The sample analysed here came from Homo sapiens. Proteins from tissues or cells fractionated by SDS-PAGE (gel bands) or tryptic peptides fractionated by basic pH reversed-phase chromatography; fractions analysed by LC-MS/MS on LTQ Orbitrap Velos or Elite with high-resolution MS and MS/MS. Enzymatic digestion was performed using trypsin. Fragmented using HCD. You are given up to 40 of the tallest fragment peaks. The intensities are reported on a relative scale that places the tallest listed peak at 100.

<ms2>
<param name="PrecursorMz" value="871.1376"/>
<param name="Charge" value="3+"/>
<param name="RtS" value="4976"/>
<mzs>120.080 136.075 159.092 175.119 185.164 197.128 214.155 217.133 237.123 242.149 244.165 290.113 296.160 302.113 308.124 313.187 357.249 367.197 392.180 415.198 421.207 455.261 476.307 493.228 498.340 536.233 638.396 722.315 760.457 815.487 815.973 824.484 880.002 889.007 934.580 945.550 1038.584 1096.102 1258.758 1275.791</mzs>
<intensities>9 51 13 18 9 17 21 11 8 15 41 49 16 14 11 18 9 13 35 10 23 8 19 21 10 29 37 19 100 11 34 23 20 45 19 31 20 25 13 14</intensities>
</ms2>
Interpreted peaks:
m/z 175.119: y1
m/z 498.340: y4
m/z 476.307: y8++
m/z 1275.791: y12
m/z 638.396: y12++
m/z 760.457: y14++
m/z 824.484: y15++
m/z 889.007: y16++
m/z 945.550: y17++
m/z 1038.584: y18++
m/z 1096.102: y19++
m/z 308.124: b2
m/z 421.207: b3
m/z 536.233: b4
m/z 722.315: b5
m/z 934.580: y8-NH3
m/z 1258.758: y12-NH3
m/z 815.487: y15-H2O++
m/z 815.973: y15-NH3++
m/z 880.002: y16-H2O++
m/z 290.113: b2-H2O
m/z 197.128: internal VP
m/z 302.113: internal DW
m/z 392.180: internal YLD
m/z 415.198: internal LDW
m/z 120.080: F immonium
m/z 136.075: Y immonium
m/z 159.092: W immonium
Top candidate: (+43.01)-TYLDWLEQPFPGAVPSLRPLLR (99%)
PTMs: carbamylation on the N-terminus; Chemical formula: C123H187N31O32; Precursor error: -1.9 ppm; Intensity explained: 79%; From protein: Membrane-bound acylglycerophosphatidylinositol O-acyltransferase MBOAT7 (MBOAT7, Q96N66); Order taken from the database: T1-Y2, P9-F10, P11-V14, P15-R18, P19-L21